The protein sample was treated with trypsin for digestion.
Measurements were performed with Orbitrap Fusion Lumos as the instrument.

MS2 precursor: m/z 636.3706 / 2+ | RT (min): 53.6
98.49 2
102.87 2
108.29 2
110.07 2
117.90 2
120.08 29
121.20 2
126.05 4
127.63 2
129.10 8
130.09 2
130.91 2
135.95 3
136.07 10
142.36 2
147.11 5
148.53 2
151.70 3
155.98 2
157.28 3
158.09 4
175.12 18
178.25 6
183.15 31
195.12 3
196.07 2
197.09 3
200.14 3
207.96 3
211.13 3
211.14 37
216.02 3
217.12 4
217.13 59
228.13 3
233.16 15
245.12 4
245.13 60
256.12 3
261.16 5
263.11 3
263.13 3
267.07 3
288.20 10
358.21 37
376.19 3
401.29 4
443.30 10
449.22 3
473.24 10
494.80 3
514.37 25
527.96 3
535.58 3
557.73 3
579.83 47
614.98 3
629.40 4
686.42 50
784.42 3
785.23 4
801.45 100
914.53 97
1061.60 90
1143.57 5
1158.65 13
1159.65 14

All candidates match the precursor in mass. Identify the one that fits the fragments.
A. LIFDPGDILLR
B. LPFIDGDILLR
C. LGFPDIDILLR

Pick B, LPFIDGDILLR. b and y ions matched to peaks: 8 for A, 13 for B and 7 for C.

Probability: 99%
Ions assigned: immonium F at 120.08; y1-NH3 at 158.09; y1 at 175.12; a2 at 183.15; b2 at 211.14; internal-PF-CO at 217.13; internal-FI-CO at 233.16; internal-PF at 245.13; internal-FI at 261.16; y2 at 288.20; b3 at 358.21; internal-FID at 376.19; y3 at 401.29; internal-PFID at 473.24; y4 at 514.37; y10++ at 579.83; y5 at 629.40; y6 at 686.42; y7-NH3 at 784.42; y7 at 801.45; y8 at 914.53; y9 at 1061.60; y10 at 1158.65; y10 13C at 1159.65